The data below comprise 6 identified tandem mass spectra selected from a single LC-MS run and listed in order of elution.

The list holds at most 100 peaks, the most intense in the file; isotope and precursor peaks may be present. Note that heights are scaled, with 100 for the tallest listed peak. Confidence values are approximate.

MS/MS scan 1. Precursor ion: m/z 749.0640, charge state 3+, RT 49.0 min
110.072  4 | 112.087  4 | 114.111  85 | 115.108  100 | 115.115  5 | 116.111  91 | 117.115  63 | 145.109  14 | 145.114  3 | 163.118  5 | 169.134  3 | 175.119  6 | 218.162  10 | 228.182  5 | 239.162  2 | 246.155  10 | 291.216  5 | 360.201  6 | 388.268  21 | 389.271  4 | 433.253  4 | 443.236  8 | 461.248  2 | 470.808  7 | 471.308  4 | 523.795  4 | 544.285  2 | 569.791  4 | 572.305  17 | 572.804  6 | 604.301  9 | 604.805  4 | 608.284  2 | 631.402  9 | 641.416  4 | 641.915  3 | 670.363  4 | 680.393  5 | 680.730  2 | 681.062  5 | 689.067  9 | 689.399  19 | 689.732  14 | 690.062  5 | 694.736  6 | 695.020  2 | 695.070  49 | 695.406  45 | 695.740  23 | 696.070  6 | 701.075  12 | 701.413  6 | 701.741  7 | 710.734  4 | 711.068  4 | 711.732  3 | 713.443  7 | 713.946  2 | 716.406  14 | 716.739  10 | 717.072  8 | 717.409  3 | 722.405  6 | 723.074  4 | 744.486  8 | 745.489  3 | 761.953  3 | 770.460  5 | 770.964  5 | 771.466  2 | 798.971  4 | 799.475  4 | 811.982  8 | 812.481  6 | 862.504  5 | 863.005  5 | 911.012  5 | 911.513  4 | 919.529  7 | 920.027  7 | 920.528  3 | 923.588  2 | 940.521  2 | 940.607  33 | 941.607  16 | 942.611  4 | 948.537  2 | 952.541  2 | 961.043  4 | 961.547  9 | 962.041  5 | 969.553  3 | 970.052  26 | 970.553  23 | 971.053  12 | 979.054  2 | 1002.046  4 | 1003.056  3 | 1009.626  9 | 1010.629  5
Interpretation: (+144.10)-TNTM(+15.99)NGSK(+144.10)S(+79.97)PVISRPK(+144.10)
Chance of being right: 0.98
Mods: an iTRAQ 4-plex tag on the N-terminus, oxidation on M4, an iTRAQ 4-plex tag on K8, phosphorylation on S9 and an iTRAQ 4-plex tag on K16 | Organism: Mus musculus
Labelled peaks: {"112.09": "immonium R-NH3", "114.11": "reporter ion", "115.11": "reporter ion", "115.12": "reporter ion", "116.11": "reporter ion", "117.12": "reporter ion", "145.11": "tag ion", "218.16": "a_1", "246.16": "b_1", "291.22": "y_1", "360.20": "b_2", "388.27": "y_2", "389.27": "y_2 isotope", "433.25": "a_3", "443.24": "b_3-H2O", "461.25": "b_3", "470.81": "y_7^2+", "471.31": "y_7^2+ isotope", "544.29": "b_4-CH4SO", "569.79": "b_8^2+", "604.30": "b_9-H3PO4^2+", "604.81": "b_9-H3PO4^2+ isotope", "608.28": "b_4", "631.40": "y_4", "641.42": "y_9-H3PO4^2+", "641.92": "y_9-H3PO4^2+ isotope", "713.44": "y_11-H3PO4^2+", "713.95": "y_11-H3PO4^2+ isotope", "716.41": "precursor-H3PO4^3+", "716.74": "precursor-H3PO4^3+ isotope", "717.07": "precursor-H3PO4^3+ 2nd isotope", "717.41": "precursor-H3PO4^3+ 3rd isotope", "744.49": "y_5", "745.49": "y_5 isotope", "770.46": "y_12-H3PO4^2+", "770.96": "y_12-H3PO4^2+ isotope", "771.47": "y_12-H3PO4^2+ 2nd isotope", "923.59": "y_7-NH3", "940.61": "y_7", "941.61": "y_7 isotope", "942.61": "y_7 2nd isotope", "1009.63": "y_8-H3PO4", "1010.63": "y_8-H3PO4 isotope"}

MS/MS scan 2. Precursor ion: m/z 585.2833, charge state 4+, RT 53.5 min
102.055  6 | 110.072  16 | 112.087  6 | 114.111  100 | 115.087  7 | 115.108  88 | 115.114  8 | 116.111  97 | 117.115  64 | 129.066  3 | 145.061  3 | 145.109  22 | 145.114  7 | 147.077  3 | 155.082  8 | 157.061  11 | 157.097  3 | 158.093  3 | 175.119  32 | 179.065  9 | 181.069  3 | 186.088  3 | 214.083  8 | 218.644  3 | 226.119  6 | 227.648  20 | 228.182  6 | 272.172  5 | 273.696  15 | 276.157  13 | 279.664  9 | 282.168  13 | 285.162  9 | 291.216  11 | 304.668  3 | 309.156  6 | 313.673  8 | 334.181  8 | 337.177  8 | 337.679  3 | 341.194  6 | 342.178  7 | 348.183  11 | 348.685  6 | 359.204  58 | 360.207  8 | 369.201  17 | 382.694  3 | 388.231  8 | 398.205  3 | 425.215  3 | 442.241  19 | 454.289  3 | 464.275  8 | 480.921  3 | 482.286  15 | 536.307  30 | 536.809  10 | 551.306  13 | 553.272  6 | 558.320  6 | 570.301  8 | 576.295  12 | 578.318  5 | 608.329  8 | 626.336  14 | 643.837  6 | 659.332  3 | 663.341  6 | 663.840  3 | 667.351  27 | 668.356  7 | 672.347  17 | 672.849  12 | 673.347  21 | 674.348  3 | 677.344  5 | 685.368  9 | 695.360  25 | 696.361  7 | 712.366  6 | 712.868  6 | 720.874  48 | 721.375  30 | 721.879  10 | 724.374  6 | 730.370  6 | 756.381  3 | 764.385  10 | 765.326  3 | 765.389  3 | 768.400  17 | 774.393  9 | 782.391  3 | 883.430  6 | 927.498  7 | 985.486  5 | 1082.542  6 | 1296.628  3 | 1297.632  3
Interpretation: (+144.10)-HSLSGSSPGMK(+144.10)DTPQT(+79.97)PSR
Chance of being right: 0.99
Mods: an iTRAQ 4-plex tag on the N-terminus, an iTRAQ 4-plex tag on K11 and phosphorylation on T16 | Organism: Mus musculus
Labelled peaks: {"110.07": "immonium H", "112.09": "immonium R-NH3", "114.11": "reporter ion", "115.11": "reporter ion", "115.11": "reporter ion", "116.11": "reporter ion", "117.12": "reporter ion", "145.06": "internal SG", "145.11": "tag ion", "155.08": "internal PG", "158.09": "y_1-NH3", "175.12": "y_1", "226.12": "internal PQ", "276.16": "b_4-H2O^2+", "282.17": "b_1", "285.16": "b_4^2+", "304.67": "b_5-H2O^2+", "313.67": "b_5^2+", "334.18": "y_6-H3PO4^2+", "341.19": "y_3-H2O", "342.18": "y_3-NH3", "348.18": "b_6-H2O^2+", "348.69": "b_6-H2O^2+ isotope", "359.20": "y_3", "360.21": "y_3 isotope", "369.20": "b_2", "388.23": "internal K(+144.10)D", "442.24": "y_4-H3PO4", "454.29": "a_3", "464.28": "b_3-H2O", "482.29": "b_3", "551.31": "b_4-H2O", "558.32": "internal PGMK(+144.10)", "570.30": "y_5-H3PO4", "576.30": "internal GMK(+144.10)D", "578.32": "y_9-H3PO4^2+", "608.33": "b_5-H2O", "626.34": "b_5", "643.84": "y_10-H3PO4^2+", "667.35": "y_6-H3PO4", "668.36": "y_6-H3PO4 isotope", "672.35": "y_11-H3PO4^2+", "672.85": "y_11-H3PO4^2+ isotope", "673.35": "internal PGMK(+144.10)D", "674.35": "internal PGMK(+144.10)D isotope", "695.36": "b_6-H2O", "696.36": "b_6-H2O isotope", "720.87": "y_12-H3PO4^2+", "721.38": "y_12-H3PO4^2+ isotope", "721.88": "y_12-H3PO4^2+ 2nd isotope", "764.39": "y_13-H3PO4^2+", "765.33": "y_6", "768.40": "y_7-H3PO4", "774.39": "internal PGMK(+144.10)DT", "782.39": "b_7-H2O", "883.43": "y_8-H3PO4"}

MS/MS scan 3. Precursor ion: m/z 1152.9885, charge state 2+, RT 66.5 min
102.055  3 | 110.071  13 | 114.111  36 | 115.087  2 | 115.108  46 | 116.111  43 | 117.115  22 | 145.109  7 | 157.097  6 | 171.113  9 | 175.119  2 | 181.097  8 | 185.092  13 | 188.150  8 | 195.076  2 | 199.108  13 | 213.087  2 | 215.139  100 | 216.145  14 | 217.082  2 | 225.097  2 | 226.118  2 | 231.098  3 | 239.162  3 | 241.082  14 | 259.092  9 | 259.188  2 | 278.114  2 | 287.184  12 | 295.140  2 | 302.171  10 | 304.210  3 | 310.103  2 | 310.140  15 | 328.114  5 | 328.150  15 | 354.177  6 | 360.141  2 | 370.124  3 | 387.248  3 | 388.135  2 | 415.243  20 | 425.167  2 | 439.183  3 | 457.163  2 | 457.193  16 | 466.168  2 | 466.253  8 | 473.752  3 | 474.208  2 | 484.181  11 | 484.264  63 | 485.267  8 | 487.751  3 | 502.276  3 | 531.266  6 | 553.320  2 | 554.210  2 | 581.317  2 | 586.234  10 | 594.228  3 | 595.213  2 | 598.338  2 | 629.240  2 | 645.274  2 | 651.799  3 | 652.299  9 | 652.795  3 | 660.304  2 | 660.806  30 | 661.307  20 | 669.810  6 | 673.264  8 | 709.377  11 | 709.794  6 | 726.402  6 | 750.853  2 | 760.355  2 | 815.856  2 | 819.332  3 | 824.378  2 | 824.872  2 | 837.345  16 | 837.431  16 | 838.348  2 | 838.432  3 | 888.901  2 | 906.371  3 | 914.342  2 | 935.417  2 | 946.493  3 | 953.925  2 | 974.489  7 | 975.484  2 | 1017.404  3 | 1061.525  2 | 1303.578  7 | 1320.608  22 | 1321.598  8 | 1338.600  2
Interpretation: (+144.10)-AAQS(+79.97)PQQHSSGDPTEEESPV
Chance of being right: 0.99
Mods: an iTRAQ 4-plex tag on the N-terminus and phosphorylation on S4 | Organism: Mus musculus
Labelled peaks: {"102.06": "immonium E", "110.07": "immonium H", "114.11": "reporter ion", "115.11": "reporter ion", "116.11": "reporter ion", "117.12": "reporter ion", "145.11": "tag ion", "157.10": "internal SP-CO", "171.11": "internal PT-CO", "181.10": "internal PT-H2O", "185.09": "internal SP", "188.15": "a_1", "199.11": "internal PT", "213.09": "internal DP", "215.14": "y_2", "216.15": "y_2 isotope", "217.08": "internal ES", "225.10": "internal HS", "226.12": "internal PQ", "231.10": "internal TE", "241.08": "internal EE-H2O", "259.09": "internal EE", "259.19": "a_2", "287.18": "b_2", "302.17": "y_3", "310.14": "internal PTE-H2O", "328.15": "internal PTE", "354.18": "internal PQQ", "360.14": "internal TEE", "370.12": "internal EEE-H2O", "387.25": "a_3", "388.14": "internal EEE", "415.24": "b_3", "457.19": "internal PTEE", "484.26": "b_4-H3PO4", "485.27": "b_4-H3PO4 isotope", "581.32": "b_5-H3PO4", "586.23": "internal PTEEE", "660.81": "b_12-H3PO4^2+", "661.31": "b_12-H3PO4^2+ isotope", "673.26": "internal PTEEES", "709.38": "b_6-H3PO4", "709.79": "b_12^2+", "824.38": "b_15-H3PO4^2+", "837.43": "b_7-H3PO4", "838.43": "b_7-H3PO4 isotope", "888.90": "b_16-H3PO4^2+", "935.42": "b_7", "974.49": "b_8-H3PO4", "975.48": "b_8-H3PO4 isotope", "1061.53": "b_9-H3PO4", "1320.61": "b_12-H3PO4"}

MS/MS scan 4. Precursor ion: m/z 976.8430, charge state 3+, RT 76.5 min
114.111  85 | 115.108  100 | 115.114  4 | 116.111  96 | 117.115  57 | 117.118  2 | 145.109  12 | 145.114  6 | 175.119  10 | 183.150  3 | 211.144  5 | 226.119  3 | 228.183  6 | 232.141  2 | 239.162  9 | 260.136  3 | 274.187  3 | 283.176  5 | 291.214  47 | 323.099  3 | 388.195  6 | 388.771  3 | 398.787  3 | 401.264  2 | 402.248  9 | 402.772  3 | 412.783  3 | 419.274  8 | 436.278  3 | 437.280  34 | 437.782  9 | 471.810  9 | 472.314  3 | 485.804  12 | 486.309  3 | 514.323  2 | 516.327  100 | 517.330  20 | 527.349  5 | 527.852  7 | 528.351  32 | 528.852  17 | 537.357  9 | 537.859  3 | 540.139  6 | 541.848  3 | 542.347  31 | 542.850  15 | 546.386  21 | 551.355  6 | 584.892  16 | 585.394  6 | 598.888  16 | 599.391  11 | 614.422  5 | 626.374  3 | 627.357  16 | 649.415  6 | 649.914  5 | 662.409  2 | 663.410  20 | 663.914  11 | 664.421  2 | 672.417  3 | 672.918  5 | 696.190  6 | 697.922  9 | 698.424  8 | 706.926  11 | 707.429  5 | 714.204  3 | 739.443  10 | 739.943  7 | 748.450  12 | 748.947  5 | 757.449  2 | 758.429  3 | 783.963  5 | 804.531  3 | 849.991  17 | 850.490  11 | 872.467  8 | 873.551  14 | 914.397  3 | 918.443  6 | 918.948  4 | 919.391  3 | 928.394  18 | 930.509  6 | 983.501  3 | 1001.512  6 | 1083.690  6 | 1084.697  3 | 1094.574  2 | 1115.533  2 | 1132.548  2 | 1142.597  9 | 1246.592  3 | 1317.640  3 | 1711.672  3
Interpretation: (+144.10)-DK(+144.10)K(+144.10)S(+79.97)PLIESTANMENNQPQK(+144.10)
Chance of being right: 0.99
Mods: an iTRAQ 4-plex tag on the N-terminus, an iTRAQ 4-plex tag on K2, an iTRAQ 4-plex tag on K3, phosphorylation on S4 and an iTRAQ 4-plex tag on K20 | Organism: Mus musculus
Labelled peaks: {"114.11": "reporter ion", "115.11": "reporter ion", "115.11": "reporter ion", "116.11": "reporter ion", "117.12": "reporter ion", "117.12": "reporter ion", "145.11": "tag ion", "183.15": "internal PL-CO", "211.14": "internal PL", "226.12": "internal QP", "232.14": "a_1", "260.14": "b_1", "274.19": "y_1-NH3", "291.21": "y_1", "401.26": "y_2-H2O", "402.25": "y_2-NH3", "402.77": "b_3^2+", "419.27": "y_2", "437.28": "b_4-H3PO4^2+", "437.78": "b_4-H3PO4^2+ isotope", "485.80": "b_5-H3PO4^2+", "486.31": "b_5-H3PO4^2+ isotope", "514.32": "b_2-H2O", "516.33": "y_3", "517.33": "y_3 isotope", "542.35": "b_6-H3PO4^2+", "542.85": "b_6-H3PO4^2+ isotope", "598.89": "b_7-H3PO4^2+", "599.39": "b_7-H3PO4^2+ isotope", "626.37": "y_4-H2O", "627.36": "y_4-NH3", "663.41": "b_8-H3PO4^2+", "663.91": "b_8-H3PO4^2+ isotope", "664.42": "b_8-H3PO4^2+ 2nd isotope", "706.93": "b_9-H3PO4^2+", "707.43": "b_9-H3PO4^2+ isotope", "757.45": "b_10-H3PO4^2+", "758.43": "y_5", "804.53": "b_3", "849.99": "b_12-H3PO4^2+", "850.49": "b_12-H3PO4^2+ isotope", "872.47": "y_6", "873.55": "b_4-H3PO4", "983.50": "y_7-H2O", "1001.51": "y_7", "1083.69": "b_6-H3PO4", "1084.70": "b_6-H3PO4 isotope", "1115.53": "y_8-NH3", "1132.55": "y_8", "1246.59": "y_9", "1317.64": "y_10"}

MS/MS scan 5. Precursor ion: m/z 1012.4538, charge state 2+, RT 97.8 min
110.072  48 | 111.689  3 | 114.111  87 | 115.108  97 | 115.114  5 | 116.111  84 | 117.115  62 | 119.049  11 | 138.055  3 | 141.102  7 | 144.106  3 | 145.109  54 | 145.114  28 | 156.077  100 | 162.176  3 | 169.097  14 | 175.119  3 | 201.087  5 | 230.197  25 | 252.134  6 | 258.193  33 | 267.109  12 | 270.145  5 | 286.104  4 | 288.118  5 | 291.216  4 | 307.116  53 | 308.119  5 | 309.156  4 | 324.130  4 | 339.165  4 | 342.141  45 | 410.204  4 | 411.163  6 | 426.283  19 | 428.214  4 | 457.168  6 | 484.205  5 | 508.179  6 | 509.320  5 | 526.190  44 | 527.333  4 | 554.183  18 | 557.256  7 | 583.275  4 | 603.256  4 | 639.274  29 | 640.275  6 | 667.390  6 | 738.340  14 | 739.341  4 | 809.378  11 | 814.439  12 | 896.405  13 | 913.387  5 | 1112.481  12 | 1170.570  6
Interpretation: (+144.10)-LPATSAESESAVIS(+79.97)DGEH
Chance of being right: 0.99
Mods: an iTRAQ 4-plex tag on the N-terminus and phosphorylation on S14 | Organism: Mus musculus
Labelled peaks: {"110.07": "immonium H", "114.11": "reporter ion", "115.11": "reporter ion", "115.11": "reporter ion", "116.11": "reporter ion", "117.12": "reporter ion", "141.10": "internal PA-CO", "145.11": "tag ion", "156.08": "y_1", "169.10": "internal PA", "201.09": "internal AE", "230.20": "a_1", "252.13": "internal PAT-H2O", "258.19": "b_1", "267.11": "y_2-H2O", "270.15": "internal PAT", "288.12": "internal SAE", "324.13": "y_3-H2O", "342.14": "y_3", "426.28": "b_3", "428.21": "internal PATSA", "457.17": "y_4", "509.32": "b_4-H2O", "526.19": "y_5-H3PO4", "527.33": "b_4", "557.26": "internal PATSAE", "639.27": "y_6-H3PO4", "640.28": "y_6-H3PO4 isotope", "667.39": "b_6-H2O", "738.34": "y_7-H3PO4", "739.34": "y_7-H3PO4 isotope", "809.38": "y_8-H3PO4", "814.44": "b_7", "896.41": "y_9-H3PO4", "1112.48": "y_11-H3PO4", "1170.57": "b_11-H2O"}

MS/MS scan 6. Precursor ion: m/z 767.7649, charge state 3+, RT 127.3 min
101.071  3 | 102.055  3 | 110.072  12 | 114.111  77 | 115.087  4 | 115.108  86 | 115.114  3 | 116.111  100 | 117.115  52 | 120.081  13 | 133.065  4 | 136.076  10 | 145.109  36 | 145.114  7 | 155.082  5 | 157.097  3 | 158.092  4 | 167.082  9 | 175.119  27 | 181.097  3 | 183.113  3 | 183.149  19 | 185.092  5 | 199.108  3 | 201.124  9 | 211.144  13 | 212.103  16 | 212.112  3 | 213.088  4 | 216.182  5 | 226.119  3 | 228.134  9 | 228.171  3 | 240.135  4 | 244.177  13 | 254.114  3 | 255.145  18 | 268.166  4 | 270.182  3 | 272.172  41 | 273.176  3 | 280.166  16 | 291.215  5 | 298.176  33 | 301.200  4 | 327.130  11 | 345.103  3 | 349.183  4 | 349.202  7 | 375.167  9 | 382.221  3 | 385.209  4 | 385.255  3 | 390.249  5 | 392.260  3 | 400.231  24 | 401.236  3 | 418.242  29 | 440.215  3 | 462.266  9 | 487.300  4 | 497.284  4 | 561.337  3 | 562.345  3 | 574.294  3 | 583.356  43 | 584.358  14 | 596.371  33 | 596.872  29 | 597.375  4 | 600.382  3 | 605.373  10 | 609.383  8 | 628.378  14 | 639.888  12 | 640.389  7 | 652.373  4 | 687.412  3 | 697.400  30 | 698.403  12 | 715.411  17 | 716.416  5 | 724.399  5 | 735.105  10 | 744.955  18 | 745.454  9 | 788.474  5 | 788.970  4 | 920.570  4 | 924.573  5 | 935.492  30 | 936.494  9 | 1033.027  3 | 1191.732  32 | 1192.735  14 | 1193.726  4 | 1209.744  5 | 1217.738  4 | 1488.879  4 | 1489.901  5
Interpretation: (+144.10)-VSSPLSPLSPGIK(+144.10)S(+79.97)PTIPR
Chance of being right: 0.95
Mods: an iTRAQ 4-plex tag on the N-terminus, an iTRAQ 4-plex tag on K13 and phosphorylation on S14 | Organism: Mus musculus
Labelled peaks: {"114.11": "reporter ion", "115.11": "reporter ion", "115.11": "reporter ion", "116.11": "reporter ion", "117.12": "reporter ion", "145.11": "tag ion", "155.08": "internal PG", "157.10": "internal SP-CO", "158.09": "y_1-NH3", "167.08": "internal SP-H2O", "175.12": "y_1", "181.10": "internal PT-H2O", "183.11": "internal LS-H2O", "183.15": "internal PL-CO", "185.09": "internal SP", "199.11": "internal PT", "201.12": "internal LS", "211.14": "internal PL", "216.18": "a_1", "244.18": "b_1", "255.15": "y_2-NH3", "268.17": "internal PGI", "272.17": "y_2", "273.18": "y_2 isotope", "280.17": "internal SPL-H2O", "298.18": "internal SPL", "385.21": "internal SSPL", "385.26": "y_3", "390.25": "a_3", "400.23": "b_3-H2O", "401.24": "b_3-H2O isotope", "418.24": "b_3", "497.28": "b_4-H2O", "583.36": "y_5", "584.36": "y_5 isotope", "596.37": "y_10-H3PO4^2+", "596.87": "y_10-H3PO4^2+ isotope", "597.38": "y_10-H3PO4^2+ 2nd isotope", "600.38": "a_5", "628.38": "b_5", "639.89": "y_11-H3PO4^2+", "640.39": "y_11-H3PO4^2+ isotope", "652.37": "y_6-H3PO4", "687.41": "a_6", "697.40": "b_6-H2O", "698.40": "b_6-H2O isotope", "715.41": "b_6", "716.42": "b_6 isotope", "735.11": "precursor-H3PO4^3+", "744.96": "y_13-H3PO4^2+", "745.45": "y_13-H3PO4^2+ isotope", "788.47": "y_14-H3PO4^2+", "788.97": "y_14-H3PO4^2+ isotope", "924.57": "y_7-H3PO4", "1191.73": "y_10-H3PO4", "1192.74": "y_10-H3PO4 isotope"}

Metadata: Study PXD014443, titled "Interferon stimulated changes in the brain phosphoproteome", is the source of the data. organism=Mus musculus. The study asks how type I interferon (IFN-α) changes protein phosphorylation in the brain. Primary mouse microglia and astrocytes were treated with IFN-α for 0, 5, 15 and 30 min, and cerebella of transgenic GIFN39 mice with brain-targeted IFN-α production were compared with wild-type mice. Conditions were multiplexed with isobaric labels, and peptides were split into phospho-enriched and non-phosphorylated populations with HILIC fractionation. Sample details: material: primary astrocytes; extract: singly phosphorylated peptides; fraction: 2. Digestion: trypsin. The mass spectrometer was Q Exactive.